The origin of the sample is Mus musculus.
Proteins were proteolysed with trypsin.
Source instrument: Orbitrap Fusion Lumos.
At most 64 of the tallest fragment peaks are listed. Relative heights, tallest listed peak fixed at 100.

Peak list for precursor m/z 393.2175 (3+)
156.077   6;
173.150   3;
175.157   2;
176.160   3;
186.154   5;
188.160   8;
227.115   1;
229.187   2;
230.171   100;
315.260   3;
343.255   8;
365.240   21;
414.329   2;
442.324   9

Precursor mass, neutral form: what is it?
The m/z less the proton mass (1.00728), all multiplied by 3, is 1176.631 Da.

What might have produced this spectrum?
[TMT6plex]-LVPHQM[Oxidation]AH, very high, 99%

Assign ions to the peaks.
230.171  tag ion
442.324  b(2)
343.255  b(1)
156.077  y(1)
315.260  a(1)
414.329  a(2)
227.115  y(2)

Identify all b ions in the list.
b1 and b2.

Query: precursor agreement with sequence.
That is an error of +2.6 ppm, since the calculated m/z is 393.2165.